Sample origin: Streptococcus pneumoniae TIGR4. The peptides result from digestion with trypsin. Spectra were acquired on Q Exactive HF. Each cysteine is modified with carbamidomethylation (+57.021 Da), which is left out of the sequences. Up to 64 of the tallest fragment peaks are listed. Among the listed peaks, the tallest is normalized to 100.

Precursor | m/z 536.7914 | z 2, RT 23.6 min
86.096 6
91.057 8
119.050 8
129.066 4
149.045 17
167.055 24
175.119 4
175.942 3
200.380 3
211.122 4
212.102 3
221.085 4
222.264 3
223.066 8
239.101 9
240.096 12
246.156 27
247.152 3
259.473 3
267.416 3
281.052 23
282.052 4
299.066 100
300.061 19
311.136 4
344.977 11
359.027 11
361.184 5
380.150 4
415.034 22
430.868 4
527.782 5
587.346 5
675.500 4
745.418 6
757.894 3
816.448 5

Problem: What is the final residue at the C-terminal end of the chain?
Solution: It is arginine (R).

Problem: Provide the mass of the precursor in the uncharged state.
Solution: Neutral mass: 1071.568 Da; formula: (m/z − 1.00728) × 2.

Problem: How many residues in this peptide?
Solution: 10 residues in total.

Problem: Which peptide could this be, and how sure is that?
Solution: QQASAIIDAR
Conf.: confident, 99%

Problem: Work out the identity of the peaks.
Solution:
ion	m/z
immonium L/I	86.096
y1	175.119
b2-NH3	240.096
y2	246.156
b3-NH3	311.136
y3	361.184
precursor-H2O++	527.782
y5	587.346
y7	745.418
y8	816.448

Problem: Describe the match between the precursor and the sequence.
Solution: Theoretical m/z = 536.7909, thus error = +0.9 ppm.

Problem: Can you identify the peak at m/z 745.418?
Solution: The peak at m/z 745.418 is the ion y7, which here means the last 7 residues (SAIIDAR), charge 1+.

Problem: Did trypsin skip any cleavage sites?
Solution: Zero missed sites.